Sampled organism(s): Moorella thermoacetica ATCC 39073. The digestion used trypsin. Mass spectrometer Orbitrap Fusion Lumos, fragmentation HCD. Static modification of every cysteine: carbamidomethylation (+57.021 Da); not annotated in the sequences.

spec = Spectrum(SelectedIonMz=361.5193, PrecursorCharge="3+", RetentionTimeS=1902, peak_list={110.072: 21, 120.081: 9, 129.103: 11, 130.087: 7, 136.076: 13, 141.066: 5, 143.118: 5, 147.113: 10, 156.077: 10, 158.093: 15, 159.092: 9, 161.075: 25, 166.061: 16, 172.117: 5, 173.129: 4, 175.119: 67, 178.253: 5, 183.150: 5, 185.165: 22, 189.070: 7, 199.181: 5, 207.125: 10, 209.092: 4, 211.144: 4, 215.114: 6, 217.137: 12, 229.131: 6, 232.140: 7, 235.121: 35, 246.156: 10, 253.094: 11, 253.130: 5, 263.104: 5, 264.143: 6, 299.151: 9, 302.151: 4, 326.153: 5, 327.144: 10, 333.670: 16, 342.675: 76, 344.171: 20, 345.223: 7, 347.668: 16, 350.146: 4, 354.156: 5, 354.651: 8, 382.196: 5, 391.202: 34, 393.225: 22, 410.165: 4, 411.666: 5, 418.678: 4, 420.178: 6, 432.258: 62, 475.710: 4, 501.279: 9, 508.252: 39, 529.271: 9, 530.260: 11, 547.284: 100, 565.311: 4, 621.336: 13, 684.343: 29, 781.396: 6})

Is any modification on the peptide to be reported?
Yes (deamidation on N6).

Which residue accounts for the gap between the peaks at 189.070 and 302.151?
The distance between the peaks is 113.081, which fits the residue mass of leucine or isoleucine (L/I), 113.084.

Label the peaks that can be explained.
y1+ = 175.12; y2+ = 232.14; y3+ = 345.22; y4+ = 432.26; y5+ = 547.28; y6+ = 684.34; y6++ = 342.68; y7+ = 781.40; y7++ = 391.20; b2+ = 189.07; b3+ = 302.15; b6++ = 326.15; y1-NH3+ = 158.09; y2-NH3+ = 215.11; y5-H2O+ = 529.27; y5-NH3+ = 530.26; y6-H2O++ = 333.67; y7-H2O++ = 382.20; a2+ = 161.08; internal-IP-CO = 183.15; internal-PH-CO = 207.13; internal-IP = 211.14; internal-PH = 235.12; internal-HN(deam) = 253.09; internal-PHN(deam) = 350.15; imm H = 110.07

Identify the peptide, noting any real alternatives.
GMIPHN(deam)SLGR [99%]

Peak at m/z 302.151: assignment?
The peak at m/z 302.151 belongs to b3+, i.e. the first 3 residues (GMI), charge 1+.

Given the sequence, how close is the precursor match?
m/z (calc) = 361.5186; error = +2.0 ppm.